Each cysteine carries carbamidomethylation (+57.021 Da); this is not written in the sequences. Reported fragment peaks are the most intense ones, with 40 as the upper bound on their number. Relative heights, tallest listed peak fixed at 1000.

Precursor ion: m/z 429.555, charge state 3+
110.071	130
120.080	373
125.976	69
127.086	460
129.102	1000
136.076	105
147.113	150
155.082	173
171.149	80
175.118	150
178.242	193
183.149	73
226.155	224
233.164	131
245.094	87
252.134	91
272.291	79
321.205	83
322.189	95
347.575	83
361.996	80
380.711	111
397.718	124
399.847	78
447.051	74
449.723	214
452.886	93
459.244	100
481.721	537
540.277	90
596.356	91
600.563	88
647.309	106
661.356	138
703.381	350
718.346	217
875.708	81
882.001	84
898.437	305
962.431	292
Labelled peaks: 110.071 -> immonium H | 120.080 -> immonium F | 175.118 -> y1+ | 322.189 -> y2+ | 449.723 -> y8-CH4SO++ | 459.244 -> y3+ | 481.721 -> y8++ | 647.309 -> y5+ | 718.346 -> y6+ | 898.437 -> y8-CH4SO+ | 962.431 -> y8+
Top candidate: VPKPM(ox)AGMHFR
Probability: 0.99
PTMs: oxidation on M5
Calculated monoisotopic mass: 1285.6424 Da
Backbone bonds with an ion: 6 of 10
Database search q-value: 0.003
Observed mass: 1285.643 Da
Stretches of unproven order: V1-K3, P4-M5, G7-M8

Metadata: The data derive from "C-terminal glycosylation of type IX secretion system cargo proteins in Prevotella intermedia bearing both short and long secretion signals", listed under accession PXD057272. The material is from Prevotella intermedia ATCC 25611 = DSM 20706. Conditions of this sample: strain: ATCC 25611; medium: brain-heart infusion and tryptic soy broth with hemin, vitamin K and cysteine; time: 24 h growth. Enzyme used for proteolysis: trypsin. The mass spectrometer used for acquisition was Orbitrap Fusion Lumos.